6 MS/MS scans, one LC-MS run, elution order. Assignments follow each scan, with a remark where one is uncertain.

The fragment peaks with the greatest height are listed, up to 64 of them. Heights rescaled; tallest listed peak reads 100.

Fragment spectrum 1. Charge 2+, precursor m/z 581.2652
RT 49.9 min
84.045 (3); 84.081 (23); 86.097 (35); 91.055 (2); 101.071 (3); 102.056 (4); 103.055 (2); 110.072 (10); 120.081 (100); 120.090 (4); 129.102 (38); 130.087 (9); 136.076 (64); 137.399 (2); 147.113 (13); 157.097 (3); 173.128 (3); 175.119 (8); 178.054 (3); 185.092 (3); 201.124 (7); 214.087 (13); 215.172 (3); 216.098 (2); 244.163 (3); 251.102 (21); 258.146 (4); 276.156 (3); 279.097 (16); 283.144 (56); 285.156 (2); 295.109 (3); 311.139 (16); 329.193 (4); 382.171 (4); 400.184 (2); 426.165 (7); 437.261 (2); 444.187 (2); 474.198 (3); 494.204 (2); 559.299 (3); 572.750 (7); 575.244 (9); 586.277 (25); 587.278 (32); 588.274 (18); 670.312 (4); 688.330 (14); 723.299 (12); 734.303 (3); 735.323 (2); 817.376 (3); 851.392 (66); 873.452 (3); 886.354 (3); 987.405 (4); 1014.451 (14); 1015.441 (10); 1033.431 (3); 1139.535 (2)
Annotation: 147.113 y1 +K | 575.244 y4 +YNE(+21.98) | 688.330 y5 +I | 851.392 y6 +Y | 1014.451 y7 +Y | 311.139 b2 +FY | 474.198 b3 +Y | 129.102 y1-H2O | 130.087 y1-NH3 | 670.312 y5-H2O | 283.144 a2 | 572.750 precursor-NH3²⁺ | 84.081 K-NH3 immonium | 86.097 L/I immonium | 120.081 F immonium | 136.076 Y immonium
Candidate: FYYIYNEK + a sodium ion in place of a proton (+21.982 Da) (site open)
Probability: 90%

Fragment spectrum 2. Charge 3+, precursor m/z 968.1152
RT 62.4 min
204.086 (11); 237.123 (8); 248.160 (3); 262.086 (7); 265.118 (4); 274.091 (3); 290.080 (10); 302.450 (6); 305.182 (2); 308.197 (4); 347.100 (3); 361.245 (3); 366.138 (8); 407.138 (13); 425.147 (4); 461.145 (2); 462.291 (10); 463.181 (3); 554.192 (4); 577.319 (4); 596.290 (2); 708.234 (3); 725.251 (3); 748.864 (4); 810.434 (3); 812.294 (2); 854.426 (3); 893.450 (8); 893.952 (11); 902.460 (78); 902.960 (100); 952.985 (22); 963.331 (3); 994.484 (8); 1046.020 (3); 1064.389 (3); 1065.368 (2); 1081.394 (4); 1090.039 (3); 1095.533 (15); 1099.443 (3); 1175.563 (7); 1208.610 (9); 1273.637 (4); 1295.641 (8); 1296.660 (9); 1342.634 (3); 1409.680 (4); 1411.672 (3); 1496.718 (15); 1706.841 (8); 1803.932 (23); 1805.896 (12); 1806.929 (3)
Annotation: 248.160 y2 +TK | 361.245 y3 +L | 462.291 y4 +T | 577.319 y5 +D | 994.484 y8 +C(+57.02)EK | 1095.533 y9 +T | 1208.610 y10 +L | 1295.641 y11 +S | 1409.680 y12 +N | 1496.718 y13 +S | 748.864 y13²⁺ | 1706.841 y15 +PI | 1803.932 y16 +P | 902.460 y16²⁺ | 952.985 y17²⁺ +T | 1046.020 y18²⁺ +W | 1175.563 y21²⁺ +GN(+0.98)S | 265.118 b2 +YT | 425.147 b3 +C(+57.02) | 725.251 b6 +QGN(+0.98) | 812.294 b7 +S | 596.290 y10-NH3²⁺ | 893.450 y16-H2O²⁺ | 893.952 y16-NH3²⁺ | 407.138 b3-H2O | 708.234 b6-NH3 | 1081.394 b9-H2O | 237.123 a2 | 262.086 internal-TC(+57.02) | 290.080 internal-C(+57.02)E | 308.197 internal-PPI | 461.145 internal-C(+57.02)QGN(+0.98) | 902.960 y16²⁺ iso1
Candidate: YTC(+57.02)QGN(+0.98)SWTPPISNSLTC(+57.02)EKDTLTK
Probability: 50%
Other possibilities: YTC(+57.02)Q(+0.98)GNSWTPPISNSLTC(+57.02)EKDTLTK, 45%
These differ only in where the modification sits.

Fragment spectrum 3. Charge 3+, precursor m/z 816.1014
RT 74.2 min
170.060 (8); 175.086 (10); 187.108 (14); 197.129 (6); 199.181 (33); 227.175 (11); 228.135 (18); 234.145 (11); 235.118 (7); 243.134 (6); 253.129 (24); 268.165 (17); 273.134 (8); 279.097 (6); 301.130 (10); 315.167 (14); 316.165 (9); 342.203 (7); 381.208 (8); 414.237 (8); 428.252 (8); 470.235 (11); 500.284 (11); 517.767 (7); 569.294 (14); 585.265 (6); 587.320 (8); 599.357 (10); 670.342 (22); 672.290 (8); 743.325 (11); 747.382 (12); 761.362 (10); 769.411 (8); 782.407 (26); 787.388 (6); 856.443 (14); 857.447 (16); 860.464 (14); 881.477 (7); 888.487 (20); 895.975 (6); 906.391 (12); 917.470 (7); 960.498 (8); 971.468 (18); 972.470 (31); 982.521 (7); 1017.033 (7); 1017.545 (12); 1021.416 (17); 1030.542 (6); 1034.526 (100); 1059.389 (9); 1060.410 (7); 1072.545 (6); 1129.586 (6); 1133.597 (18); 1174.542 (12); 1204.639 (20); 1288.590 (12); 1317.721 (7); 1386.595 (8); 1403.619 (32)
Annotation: 253.129 y2 +PH | 1034.526 y9 | 517.767 y9²⁺ | 1133.597 y10 +V | 1204.639 y11 +A | 1317.721 y12 +L | 860.464 y16²⁺ | 895.975 y17²⁺ +A | 960.498 y18²⁺ +E | 1017.033 y19²⁺ +L | 187.108 b2 +VS | 414.237 b4 +VQ | 982.521 b10 | 1129.586 b11 +F | 235.118 y2-H2O | 1072.545 y20-NH3²⁺ | 268.165 b3-H2O | 315.167 internal-SVQ | 316.165 internal-PAF | 428.252 internal-SVQL | 500.284 internal-PAFLA | 599.357 internal-PAFLAV
Candidate: VSVQLEASPAFLAVPVEKEQAPH
Probability: 99%
Theoretical neutral mass: 2445.2904 Da
Precursor mass error: -3.3 ppm
Order taken from the database: V1-S2, V3-Q4, S8-A10, P15-A21, P22-H23

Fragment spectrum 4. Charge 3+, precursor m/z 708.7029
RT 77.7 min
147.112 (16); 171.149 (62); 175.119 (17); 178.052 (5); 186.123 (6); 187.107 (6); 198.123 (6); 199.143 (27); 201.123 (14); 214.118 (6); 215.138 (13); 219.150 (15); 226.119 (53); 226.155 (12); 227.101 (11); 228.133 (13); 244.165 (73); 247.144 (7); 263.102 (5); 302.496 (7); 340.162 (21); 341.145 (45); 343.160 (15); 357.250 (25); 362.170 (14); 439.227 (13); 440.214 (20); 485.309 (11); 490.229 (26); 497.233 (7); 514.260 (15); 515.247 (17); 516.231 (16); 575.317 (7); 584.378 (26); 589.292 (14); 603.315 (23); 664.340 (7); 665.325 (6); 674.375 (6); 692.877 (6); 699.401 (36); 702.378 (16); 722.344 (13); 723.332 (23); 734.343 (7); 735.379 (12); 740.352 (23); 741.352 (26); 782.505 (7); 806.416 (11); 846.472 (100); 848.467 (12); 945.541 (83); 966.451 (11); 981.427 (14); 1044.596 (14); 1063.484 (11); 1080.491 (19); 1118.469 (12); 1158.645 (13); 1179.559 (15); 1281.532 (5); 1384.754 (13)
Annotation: 147.112 y1 +K | 244.165 y2 +P | 357.250 y3 +I | 485.309 y4 +Q | 584.378 y5 +V | 699.401 y6 +D | 846.472 y7 +F | 945.541 y8 +V | 1044.596 y9 +V | 1158.645 y10 +N | 1384.754 y12 +PQ(+0.98) | 692.877 y12²⁺ | 199.143 b2 +VV | 514.260 b5 +NNS | 740.352 b7 +PQ(+0.98) | 966.451 b9 +PQ(+0.98) | 1080.491 b10 +N | 1179.559 b11 +V | 226.155 y2-H2O | 497.233 b5-NH3 | 722.344 b7-H2O | 723.332 b7-NH3 | 1063.484 b10-NH3 | 171.149 a2 | 186.123 internal-VN-CO | 214.118 internal-VN | 219.150 internal-VF-CO | 227.101 internal-PQ(+0.98) | 228.133 internal-VQ | 247.144 internal-VF | 263.102 internal-FD | 341.145 internal-PQ(+0.98)N | 343.160 internal-Q(+0.98)NV | 362.170 internal-VFD | 440.214 internal-PQ(+0.98)NV | 490.229 internal-FDVQ
Candidate: VVNNSPQ(+0.98)PQ(+0.98)NVVFDVQIPK
Probability: 35%
Other possibilities: VVNN(+0.98)SPQPQ(+0.98)NVVFDVQIPK, 30%; VVN(+0.98)NSPQPQ(+0.98)NVVFDVQIPK, 30%
These differ only in where the modification sits.

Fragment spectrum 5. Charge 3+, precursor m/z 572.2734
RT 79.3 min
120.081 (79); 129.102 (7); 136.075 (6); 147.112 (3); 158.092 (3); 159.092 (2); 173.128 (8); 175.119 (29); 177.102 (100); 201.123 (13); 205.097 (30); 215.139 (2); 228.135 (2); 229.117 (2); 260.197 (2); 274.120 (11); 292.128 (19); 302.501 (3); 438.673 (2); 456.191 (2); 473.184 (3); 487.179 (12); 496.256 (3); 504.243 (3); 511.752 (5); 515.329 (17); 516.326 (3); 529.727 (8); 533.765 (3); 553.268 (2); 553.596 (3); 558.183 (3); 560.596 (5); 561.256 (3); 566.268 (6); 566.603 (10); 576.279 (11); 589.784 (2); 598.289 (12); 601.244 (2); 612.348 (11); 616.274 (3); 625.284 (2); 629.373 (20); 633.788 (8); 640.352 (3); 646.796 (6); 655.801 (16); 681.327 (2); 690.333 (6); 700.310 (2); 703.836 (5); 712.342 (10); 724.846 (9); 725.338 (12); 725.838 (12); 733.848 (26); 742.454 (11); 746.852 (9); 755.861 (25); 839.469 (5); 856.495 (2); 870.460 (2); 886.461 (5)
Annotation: 175.119 y1 +R | 515.329 y5 | 629.373 y6 +N | 742.454 y7 +L | 856.495 y8 +N | 655.801 y12²⁺ | 712.342 y13²⁺ +L | 755.861 y14²⁺ +S | 504.243 y14³⁺ | 553.268 y15³⁺ +F | 205.097 b2 +GF | 292.128 b3 +S | 558.183 b5 +LD(+37.95) | 158.092 y1-NH3 | 612.348 y6-NH3 | 839.469 y8-NH3 | 646.796 y12-H2O²⁺ | 703.836 y13-NH3²⁺ | 746.852 y14-H2O²⁺ | 274.120 b3-H2O | 177.102 a2 | 566.268 precursor-H2O³⁺ | 566.603 precursor-NH3³⁺ | 173.128 internal-SL-CO | 201.123 internal-SL | 228.135 internal-NL | 120.081 F immonium
Candidate: GFSLDEATNLNGGLLR, carrying a calcium ion in place of two protons (+37.947 Da) at an undetermined site
Probability: 90%

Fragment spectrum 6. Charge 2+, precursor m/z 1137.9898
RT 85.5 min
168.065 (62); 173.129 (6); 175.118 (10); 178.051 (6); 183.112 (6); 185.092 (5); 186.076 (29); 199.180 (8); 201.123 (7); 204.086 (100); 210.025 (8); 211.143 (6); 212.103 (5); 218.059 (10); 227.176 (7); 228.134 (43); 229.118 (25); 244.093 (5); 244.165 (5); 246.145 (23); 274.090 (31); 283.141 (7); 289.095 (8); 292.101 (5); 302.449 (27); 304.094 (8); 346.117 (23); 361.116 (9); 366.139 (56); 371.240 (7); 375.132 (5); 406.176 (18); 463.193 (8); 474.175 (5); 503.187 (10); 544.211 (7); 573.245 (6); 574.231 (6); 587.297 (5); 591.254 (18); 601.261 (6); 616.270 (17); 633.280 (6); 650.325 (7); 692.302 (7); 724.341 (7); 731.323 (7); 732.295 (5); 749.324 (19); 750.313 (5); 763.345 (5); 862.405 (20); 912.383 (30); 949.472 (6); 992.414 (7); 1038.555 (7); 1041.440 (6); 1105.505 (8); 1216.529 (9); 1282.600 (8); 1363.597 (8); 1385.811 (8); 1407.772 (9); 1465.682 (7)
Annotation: 246.145 y2 +QV | 406.176 y3 +C(+57.02) | 463.193 y4 +G | 591.254 y5 +Q | 692.302 y6 +T | 749.324 y7 +G | 912.383 y8 +Y | 1041.440 y9 +E | 503.187 b5 | 616.270 b6 +L | 992.414 b9 +NDF | 1105.505 b10 +L | 1363.597 b12 +Q(+0.98)E | 228.134 y2-H2O | 229.118 y2-NH3 | 574.231 y5-NH3 | 731.323 y7-H2O | 732.295 y7-NH3 | 1216.529 b11-H2O | 346.117 internal-QGC(+57.02) | 361.116 internal-C(+57.02)AQ(+0.98) | 474.175 internal-QGC(+57.02)Q
Candidate: AAC(+57.02)AQ(+0.98)LNDFLQ(+0.98)EYGTQGC(+57.02)QV
Probability: 15%
Other possibilities: AAC(+57.02)AQ(+0.98)LNDFLQEYGTQGC(+57.02)QV with an M+1 precursor, 10%
Deamidation and a 13C precursor both add about 1 Da.

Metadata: This sample is of Homo sapiens origin. Plasma proteomics of biologic-naive axial spondyloarthritis patients before and during treatment with the TNF inhibitor adalimumab, sampled at baseline, day 3-5, week 2 and week 14. Patients were classified as responders or non-responders by ASAS20 at week 14 to find markers of treatment effect and response. Conditions of this sample: material: depleted plasma; treatment: adalimumab; clinical group: axial spondyloarthritis, non-responder. The digestion used trypsin. Which instrument? Q Exactive HF.